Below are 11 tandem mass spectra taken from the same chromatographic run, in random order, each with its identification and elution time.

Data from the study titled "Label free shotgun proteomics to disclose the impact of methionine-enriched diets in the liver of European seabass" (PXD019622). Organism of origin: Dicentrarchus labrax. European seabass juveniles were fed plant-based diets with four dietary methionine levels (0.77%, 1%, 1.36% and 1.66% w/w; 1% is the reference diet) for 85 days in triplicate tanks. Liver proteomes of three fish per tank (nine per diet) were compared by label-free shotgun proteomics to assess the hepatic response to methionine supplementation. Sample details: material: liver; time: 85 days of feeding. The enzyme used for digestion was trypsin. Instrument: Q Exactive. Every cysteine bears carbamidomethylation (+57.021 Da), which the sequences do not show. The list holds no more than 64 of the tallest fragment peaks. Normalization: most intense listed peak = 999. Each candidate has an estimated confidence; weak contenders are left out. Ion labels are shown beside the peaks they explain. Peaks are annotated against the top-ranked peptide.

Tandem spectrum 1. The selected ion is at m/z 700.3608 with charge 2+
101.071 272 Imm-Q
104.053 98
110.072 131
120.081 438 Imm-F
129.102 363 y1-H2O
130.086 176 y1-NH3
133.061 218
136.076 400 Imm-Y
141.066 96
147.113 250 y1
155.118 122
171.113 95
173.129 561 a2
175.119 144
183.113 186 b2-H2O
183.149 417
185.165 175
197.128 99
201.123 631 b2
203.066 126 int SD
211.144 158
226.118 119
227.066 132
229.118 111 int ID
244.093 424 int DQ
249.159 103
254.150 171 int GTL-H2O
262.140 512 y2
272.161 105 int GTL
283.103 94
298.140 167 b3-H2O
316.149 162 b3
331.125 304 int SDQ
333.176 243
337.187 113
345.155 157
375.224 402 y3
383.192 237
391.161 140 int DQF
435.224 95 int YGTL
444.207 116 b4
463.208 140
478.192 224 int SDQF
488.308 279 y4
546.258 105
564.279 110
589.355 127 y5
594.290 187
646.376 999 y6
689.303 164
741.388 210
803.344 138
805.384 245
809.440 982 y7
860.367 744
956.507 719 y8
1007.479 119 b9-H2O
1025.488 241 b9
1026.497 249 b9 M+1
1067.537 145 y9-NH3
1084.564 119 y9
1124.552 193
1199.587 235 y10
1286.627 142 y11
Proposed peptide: LSDQFYGTLIDK
Match confidence: 99%
Elution time: 93.1 minutes

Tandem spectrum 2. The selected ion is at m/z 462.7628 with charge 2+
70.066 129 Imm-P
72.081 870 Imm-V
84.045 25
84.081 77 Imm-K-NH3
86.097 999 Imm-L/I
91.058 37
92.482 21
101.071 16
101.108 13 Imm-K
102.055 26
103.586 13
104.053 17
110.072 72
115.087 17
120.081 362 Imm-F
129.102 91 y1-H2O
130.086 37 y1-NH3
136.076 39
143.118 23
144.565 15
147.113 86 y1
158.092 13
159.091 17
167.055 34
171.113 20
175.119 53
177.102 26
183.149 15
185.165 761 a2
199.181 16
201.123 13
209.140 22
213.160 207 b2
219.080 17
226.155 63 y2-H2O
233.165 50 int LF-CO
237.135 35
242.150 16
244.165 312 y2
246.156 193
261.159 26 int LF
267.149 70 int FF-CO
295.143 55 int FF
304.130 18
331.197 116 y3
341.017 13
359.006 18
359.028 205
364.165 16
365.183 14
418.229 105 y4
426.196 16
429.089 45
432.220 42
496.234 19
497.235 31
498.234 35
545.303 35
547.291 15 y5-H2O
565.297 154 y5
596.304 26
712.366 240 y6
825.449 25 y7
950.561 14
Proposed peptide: VLFFSSPK
Match confidence: 99%
Elution time: 79.4 minutes

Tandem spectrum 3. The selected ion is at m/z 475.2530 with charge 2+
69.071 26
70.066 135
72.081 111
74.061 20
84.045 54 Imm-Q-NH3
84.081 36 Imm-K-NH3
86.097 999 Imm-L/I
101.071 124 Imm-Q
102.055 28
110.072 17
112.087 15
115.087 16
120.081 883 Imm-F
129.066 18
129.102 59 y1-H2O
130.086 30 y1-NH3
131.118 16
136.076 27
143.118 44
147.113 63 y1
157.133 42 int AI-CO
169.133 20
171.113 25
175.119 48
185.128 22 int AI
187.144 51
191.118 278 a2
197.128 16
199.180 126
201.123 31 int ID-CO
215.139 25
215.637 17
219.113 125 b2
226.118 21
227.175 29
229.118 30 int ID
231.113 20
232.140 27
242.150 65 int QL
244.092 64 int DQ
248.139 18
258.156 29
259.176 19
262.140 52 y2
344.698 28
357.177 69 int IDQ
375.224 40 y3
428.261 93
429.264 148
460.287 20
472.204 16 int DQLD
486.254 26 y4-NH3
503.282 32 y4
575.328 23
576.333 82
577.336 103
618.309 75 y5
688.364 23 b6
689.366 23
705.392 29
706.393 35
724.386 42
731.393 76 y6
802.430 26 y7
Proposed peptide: FAIDQLDK
Match confidence: 99%
Elution time: 67.7 minutes

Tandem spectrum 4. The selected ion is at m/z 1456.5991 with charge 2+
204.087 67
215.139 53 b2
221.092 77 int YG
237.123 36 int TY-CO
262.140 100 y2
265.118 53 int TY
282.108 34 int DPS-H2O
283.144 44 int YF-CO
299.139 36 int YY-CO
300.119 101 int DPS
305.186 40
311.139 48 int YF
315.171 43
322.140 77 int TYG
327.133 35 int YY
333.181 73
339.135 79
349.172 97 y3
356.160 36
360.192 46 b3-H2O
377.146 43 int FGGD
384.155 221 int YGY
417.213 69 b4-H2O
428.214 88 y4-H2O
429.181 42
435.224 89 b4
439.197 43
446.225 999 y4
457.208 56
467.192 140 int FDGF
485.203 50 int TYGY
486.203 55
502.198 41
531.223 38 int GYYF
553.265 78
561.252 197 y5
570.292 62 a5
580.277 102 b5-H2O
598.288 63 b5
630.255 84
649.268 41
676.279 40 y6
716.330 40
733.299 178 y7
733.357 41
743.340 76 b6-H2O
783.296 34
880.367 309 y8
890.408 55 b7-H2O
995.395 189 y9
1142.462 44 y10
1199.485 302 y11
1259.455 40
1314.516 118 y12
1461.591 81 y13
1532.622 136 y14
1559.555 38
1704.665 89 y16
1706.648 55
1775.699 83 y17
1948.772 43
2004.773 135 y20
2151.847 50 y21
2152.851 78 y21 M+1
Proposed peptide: LTYGYYFGGDAGDAFDGFDFGDDPSDK
Match confidence: 99%
Elution time: 145.4 minutes

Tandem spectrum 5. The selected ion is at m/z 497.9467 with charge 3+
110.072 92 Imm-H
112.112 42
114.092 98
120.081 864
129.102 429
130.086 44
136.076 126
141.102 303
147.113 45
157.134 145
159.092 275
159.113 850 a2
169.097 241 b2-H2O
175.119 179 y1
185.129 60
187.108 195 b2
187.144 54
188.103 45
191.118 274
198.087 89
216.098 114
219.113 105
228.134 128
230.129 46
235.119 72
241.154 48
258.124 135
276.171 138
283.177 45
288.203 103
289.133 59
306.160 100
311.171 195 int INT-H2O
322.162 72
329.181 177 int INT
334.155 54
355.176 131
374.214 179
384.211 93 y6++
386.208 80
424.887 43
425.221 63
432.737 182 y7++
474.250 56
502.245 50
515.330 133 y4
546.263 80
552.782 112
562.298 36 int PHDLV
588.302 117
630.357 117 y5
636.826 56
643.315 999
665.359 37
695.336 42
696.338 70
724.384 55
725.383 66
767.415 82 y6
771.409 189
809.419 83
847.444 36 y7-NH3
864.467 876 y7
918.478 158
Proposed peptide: SVINTIPHDLVQR
Match confidence: 99%
Elution time: 67.1 minutes

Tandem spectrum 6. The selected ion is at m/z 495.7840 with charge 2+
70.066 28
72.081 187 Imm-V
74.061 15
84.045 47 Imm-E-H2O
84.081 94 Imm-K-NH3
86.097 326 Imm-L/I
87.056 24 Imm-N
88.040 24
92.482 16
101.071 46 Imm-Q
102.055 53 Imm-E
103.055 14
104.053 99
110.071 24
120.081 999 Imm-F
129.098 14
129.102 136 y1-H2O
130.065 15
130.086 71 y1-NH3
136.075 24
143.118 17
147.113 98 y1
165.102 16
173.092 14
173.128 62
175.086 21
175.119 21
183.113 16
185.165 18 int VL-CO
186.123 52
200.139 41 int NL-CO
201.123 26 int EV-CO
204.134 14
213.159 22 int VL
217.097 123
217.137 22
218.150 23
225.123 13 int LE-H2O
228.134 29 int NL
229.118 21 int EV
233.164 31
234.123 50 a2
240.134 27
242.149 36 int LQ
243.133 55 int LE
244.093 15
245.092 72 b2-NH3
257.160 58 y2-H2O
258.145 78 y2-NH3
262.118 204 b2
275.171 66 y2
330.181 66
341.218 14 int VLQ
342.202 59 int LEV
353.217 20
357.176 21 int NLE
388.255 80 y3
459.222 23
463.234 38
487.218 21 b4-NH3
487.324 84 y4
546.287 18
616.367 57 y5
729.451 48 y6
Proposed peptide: FNLEVLQK
Match confidence: 99%
Elution time: 80.5 minutes

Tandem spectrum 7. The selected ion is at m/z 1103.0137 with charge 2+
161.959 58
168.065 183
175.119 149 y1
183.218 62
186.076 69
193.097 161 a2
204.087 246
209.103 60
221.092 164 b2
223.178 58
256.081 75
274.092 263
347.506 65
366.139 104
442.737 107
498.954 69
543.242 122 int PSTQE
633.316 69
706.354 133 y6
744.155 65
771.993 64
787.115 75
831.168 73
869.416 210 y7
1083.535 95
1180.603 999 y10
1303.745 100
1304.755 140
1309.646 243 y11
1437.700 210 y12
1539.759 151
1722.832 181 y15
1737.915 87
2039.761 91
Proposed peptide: GYFDPSTQEPLTYSELMAR
Match confidence: 99%
Elution time: 123.7 minutes

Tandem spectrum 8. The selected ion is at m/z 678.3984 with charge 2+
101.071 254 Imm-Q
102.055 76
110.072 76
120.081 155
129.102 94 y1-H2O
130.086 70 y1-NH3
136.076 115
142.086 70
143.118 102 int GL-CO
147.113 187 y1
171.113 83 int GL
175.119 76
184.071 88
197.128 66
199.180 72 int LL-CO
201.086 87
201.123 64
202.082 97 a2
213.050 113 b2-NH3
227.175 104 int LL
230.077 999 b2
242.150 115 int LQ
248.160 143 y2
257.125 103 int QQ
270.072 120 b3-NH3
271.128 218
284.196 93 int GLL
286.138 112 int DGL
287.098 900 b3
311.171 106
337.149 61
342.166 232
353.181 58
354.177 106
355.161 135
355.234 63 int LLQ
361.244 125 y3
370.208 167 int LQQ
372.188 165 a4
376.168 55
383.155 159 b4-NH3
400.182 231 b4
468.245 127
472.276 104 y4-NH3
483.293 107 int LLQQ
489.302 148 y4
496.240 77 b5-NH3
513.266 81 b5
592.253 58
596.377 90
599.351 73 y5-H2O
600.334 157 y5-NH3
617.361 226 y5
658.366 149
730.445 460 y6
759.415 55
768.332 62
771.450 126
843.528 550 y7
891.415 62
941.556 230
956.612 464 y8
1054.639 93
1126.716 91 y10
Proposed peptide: NDGLLLLQQLTK
Match confidence: 99%
Elution time: 125.7 minutes

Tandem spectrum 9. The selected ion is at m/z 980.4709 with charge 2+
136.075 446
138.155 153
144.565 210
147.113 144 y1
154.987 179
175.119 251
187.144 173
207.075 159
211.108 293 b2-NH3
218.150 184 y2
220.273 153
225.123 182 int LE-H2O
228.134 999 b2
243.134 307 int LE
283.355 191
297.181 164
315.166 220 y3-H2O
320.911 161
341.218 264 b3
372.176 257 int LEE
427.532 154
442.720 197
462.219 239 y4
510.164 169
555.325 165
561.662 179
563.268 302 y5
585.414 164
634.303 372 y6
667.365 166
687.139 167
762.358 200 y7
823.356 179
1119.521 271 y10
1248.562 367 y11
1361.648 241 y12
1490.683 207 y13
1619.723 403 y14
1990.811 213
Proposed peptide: VQLEELEDELQATEDAK
Match confidence: 99%
Elution time: 118.1 minutes

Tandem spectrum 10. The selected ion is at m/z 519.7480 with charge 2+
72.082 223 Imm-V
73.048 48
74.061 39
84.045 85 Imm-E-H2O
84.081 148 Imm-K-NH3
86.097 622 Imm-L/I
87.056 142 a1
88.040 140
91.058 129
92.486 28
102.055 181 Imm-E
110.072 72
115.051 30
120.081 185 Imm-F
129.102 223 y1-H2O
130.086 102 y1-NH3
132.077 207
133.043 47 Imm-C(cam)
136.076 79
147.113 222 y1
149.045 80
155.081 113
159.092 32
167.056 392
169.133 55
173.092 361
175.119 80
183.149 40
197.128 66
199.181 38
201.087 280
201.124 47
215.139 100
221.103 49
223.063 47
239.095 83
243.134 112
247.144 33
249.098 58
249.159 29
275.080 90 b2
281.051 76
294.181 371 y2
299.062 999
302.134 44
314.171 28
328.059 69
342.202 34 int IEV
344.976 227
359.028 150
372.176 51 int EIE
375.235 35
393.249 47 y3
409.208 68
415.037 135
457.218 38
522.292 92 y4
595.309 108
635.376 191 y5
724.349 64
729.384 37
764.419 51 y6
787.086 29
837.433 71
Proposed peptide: NCEIEVFK
Match confidence: 99%
Likely interfering peptide: AELESVDFK, 2+, precursor 519.26. Ions: 201.09: b2; 314.17: b3; 409.21: y3; 595.31: y5; 724.35: y6; 837.43: y7
Elution time: 56.8 minutes

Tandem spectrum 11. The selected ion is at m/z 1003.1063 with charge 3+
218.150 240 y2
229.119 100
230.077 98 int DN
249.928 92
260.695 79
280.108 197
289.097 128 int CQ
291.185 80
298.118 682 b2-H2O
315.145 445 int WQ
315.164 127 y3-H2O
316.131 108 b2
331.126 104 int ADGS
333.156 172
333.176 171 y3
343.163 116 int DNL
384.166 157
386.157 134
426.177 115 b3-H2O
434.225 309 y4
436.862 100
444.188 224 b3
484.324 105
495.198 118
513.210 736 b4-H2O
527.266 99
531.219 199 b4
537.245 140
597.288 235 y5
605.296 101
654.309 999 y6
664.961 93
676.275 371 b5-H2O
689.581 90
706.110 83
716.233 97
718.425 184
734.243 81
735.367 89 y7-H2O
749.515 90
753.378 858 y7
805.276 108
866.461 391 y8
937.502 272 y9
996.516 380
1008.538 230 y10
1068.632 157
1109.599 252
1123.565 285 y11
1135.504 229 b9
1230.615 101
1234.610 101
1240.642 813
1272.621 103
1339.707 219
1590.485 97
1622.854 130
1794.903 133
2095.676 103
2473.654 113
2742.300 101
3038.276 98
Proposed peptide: [+42.0106]-SWQSYVDNLMADGSCQDAAIVGYTDAK
Match confidence: 99%
Elution time: 150.0 minutes